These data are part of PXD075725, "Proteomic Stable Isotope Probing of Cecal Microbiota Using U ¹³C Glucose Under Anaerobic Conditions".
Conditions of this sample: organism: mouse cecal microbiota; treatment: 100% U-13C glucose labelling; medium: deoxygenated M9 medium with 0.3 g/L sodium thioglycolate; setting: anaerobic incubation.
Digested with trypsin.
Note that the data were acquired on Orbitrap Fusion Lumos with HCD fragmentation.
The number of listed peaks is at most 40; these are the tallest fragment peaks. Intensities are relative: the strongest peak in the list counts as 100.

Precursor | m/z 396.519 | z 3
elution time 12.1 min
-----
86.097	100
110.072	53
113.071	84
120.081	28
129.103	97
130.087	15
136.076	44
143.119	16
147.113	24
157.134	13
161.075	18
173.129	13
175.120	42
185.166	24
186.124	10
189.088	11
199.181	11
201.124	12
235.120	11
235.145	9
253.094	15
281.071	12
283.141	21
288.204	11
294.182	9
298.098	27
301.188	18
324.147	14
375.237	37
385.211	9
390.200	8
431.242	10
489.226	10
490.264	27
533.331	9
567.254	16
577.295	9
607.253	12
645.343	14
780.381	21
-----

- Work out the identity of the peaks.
  175.120 is y1 +R | 288.204 is y2 +I | 375.237 is y3 +S | 490.264 is y4 +D | 577.295 is y5 +S | 189.088 is b3-H2O++ | 86.097 is immonium L/I | 110.072 is immonium H

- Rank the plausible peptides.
  AWHDTSDSIR
Reliability: 99%